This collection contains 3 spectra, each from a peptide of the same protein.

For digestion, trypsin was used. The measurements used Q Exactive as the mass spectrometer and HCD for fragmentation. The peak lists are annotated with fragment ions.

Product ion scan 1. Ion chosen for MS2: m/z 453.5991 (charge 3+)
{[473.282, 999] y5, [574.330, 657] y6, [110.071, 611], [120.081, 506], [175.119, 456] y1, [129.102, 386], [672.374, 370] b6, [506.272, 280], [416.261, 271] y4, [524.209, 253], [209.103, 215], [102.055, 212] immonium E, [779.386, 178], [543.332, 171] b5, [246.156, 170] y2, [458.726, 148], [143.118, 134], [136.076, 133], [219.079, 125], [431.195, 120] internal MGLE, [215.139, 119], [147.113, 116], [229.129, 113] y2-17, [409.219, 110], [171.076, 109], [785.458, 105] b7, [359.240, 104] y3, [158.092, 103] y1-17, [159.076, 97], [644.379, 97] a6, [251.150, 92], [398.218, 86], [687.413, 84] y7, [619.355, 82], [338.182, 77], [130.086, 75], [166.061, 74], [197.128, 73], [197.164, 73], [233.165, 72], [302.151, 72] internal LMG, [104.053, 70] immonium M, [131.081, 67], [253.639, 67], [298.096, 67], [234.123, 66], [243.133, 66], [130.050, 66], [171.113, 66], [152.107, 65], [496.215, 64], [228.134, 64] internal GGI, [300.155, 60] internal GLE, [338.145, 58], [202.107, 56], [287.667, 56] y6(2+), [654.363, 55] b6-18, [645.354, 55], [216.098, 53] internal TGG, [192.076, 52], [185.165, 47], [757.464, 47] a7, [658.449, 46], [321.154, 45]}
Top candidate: KLMGLEITGGIAR 0.99
Further peaks fit a co-eluting peptide: AHEDAIFLHC(cam)LPAYR, charge 4, m/z 453.98; its peaks: 209.103: b2 | 338.145: b3 | 338.182: y2 | 409.219: y3 | 506.272: y4 | 524.209: b5 | 619.355: y5 | 779.386: y6

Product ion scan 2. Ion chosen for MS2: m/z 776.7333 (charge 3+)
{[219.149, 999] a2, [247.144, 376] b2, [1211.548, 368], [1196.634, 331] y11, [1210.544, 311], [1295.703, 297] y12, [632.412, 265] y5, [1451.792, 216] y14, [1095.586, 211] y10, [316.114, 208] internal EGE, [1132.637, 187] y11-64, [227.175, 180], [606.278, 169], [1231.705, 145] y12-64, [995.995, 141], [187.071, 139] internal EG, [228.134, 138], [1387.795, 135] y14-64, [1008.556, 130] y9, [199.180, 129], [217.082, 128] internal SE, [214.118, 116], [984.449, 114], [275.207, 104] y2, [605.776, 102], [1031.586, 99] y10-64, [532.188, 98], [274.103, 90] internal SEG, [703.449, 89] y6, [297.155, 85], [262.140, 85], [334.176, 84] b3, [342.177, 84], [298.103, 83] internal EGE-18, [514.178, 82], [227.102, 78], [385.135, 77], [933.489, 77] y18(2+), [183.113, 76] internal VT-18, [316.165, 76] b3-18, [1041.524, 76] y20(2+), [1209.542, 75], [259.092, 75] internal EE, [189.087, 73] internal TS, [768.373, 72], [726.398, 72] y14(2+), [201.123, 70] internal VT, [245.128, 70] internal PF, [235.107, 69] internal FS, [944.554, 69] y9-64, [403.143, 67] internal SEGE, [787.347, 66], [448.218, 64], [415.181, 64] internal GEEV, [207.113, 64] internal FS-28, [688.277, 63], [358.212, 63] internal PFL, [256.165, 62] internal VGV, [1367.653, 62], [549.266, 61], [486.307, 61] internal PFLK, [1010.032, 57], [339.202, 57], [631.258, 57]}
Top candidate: VFSEGEEVGVVTSGTM(ox)APFLKK 0.99
Further peaks fit a co-eluting peptide: AGVNPETDFATWDK, charge 2, m/z 775.86; its peaks: 228.134: b3 | 262.140: y2 | 342.177: b4 | 448.218: y3 | 549.266: y4 | 1209.542: y10

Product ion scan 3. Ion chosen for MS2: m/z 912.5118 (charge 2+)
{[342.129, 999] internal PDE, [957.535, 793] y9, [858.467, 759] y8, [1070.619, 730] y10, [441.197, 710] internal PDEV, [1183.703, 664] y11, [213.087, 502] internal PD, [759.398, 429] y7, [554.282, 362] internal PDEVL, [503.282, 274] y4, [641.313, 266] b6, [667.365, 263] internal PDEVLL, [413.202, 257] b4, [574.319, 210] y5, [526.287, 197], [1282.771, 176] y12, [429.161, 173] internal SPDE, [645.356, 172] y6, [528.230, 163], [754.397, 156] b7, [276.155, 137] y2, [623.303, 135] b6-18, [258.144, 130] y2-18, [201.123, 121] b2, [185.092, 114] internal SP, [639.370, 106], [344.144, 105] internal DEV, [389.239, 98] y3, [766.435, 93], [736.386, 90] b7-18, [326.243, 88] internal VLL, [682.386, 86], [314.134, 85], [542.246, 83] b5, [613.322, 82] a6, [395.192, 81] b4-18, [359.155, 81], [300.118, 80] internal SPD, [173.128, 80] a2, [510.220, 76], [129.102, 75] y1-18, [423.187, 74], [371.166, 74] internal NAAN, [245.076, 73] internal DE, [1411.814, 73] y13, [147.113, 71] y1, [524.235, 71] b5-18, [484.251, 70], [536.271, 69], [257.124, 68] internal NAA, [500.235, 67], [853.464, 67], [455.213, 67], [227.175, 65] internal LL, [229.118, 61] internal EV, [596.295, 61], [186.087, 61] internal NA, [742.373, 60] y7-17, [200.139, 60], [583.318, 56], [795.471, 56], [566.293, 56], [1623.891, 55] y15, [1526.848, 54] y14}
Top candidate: LSPDEVLLVVNAANIEK 0.99

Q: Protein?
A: Aminomethyltransferase (gcvT, B5Y9D5, Coprothermobacter proteolyticus).

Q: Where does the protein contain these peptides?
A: LSPDEVLLVVNAANIEK (102-118), KLMGLEITGGIAR (280-292), VFSEGEEVGVVTSGTMAPFLKK (297-318).

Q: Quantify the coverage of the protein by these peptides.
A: 52 out of 361 residues (14%).